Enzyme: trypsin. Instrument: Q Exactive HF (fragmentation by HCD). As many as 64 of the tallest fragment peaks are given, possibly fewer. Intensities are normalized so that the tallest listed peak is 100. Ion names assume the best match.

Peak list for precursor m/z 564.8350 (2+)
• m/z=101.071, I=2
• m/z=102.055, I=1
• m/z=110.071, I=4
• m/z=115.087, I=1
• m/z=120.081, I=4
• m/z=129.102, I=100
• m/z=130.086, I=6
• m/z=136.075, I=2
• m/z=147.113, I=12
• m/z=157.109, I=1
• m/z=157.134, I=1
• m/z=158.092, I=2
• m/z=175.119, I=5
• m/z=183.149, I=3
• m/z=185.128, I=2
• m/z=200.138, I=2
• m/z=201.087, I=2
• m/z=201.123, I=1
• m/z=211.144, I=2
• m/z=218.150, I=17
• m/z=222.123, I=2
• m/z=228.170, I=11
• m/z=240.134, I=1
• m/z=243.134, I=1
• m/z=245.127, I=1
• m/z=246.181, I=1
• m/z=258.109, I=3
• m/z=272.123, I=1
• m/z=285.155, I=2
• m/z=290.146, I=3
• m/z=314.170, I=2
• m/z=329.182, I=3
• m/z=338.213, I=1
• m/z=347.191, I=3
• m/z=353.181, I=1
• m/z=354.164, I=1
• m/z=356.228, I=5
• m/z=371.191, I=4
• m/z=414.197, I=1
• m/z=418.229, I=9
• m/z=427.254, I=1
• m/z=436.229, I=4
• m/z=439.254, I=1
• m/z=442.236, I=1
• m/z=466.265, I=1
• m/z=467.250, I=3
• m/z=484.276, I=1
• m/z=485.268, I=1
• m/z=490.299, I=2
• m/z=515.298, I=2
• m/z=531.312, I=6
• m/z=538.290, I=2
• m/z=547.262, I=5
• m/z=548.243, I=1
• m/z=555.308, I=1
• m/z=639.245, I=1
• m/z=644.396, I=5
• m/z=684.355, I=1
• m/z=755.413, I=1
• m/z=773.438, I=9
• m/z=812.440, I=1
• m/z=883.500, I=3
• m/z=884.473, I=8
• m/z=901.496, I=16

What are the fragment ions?
y1-H2O at 129.102 | y2 at 218.150 | y8 at 901.496 | y1 at 147.113 | b2 at 228.170 | y4 at 418.229 | y7 at 773.438 | y8-NH3 at 884.473 | y5 at 531.312 | y1-NH3 at 130.086 | b3 at 356.228 | y6 at 644.396 | QEI internal at 371.191 | y3 at 347.191 | y3-H2O at 329.182 | imm(Q) at 101.071 | y2-H2O at 200.138 | y9++ at 515.298 | b2-NH3 at 211.144 | IAE internal at 314.170 | AEA internal at 272.123 | imm(E) at 102.055 | b4 at 485.268 | QEI-H2O internal at 353.181 | QEII internal at 484.276 | EIIA internal at 427.254 | y2-NH3 at 201.123

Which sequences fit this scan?
- VKQEIIAEAK, probability 99%

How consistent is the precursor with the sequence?
m/z calculated: 564.8348. Resulting error: +0.4 ppm.

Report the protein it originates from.
Uncharacterized protein (PCOR1329_LOCUS32812, A0ABN9SUT2, Prorocentrum cordatum), residues 448 to 457.

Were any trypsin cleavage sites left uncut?
The enzyme failed to cut after K2, giving a count of 1.